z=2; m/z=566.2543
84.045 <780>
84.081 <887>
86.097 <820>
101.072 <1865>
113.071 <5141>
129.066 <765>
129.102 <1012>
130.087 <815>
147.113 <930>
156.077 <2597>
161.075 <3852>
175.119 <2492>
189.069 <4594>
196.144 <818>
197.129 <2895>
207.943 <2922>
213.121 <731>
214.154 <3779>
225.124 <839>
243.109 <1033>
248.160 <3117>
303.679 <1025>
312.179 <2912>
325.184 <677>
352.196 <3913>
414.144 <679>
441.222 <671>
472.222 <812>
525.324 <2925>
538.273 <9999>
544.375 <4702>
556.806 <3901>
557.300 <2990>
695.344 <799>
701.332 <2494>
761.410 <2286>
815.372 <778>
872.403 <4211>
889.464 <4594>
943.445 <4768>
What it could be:
#1 GMAGNYPEHR (confidence 99%)
Mods: none
Mass error: +1.2 ppm
Explained intensity: 41%
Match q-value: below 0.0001
Neutral mass: 1130.494 Da
Fragment matches: 84.045 is immonium E-H2O, 161.075 is a2, 175.119 is y1, 189.069 is b2, 243.109 is int. AGN, 312.179 is y2, 414.144 is b5-NH3, 441.222 is y3, 472.222 is y8++, 538.273 is y4, 701.332 is y5, 815.372 is y6, 872.403 is y7, 943.445 is y8

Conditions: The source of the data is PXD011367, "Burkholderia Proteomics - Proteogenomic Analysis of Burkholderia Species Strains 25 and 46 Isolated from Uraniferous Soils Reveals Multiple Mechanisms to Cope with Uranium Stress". Organism(s): Burkholderia sp. H5.7(2011). Proteins were digested with trypsin. The data come from Q Exactive.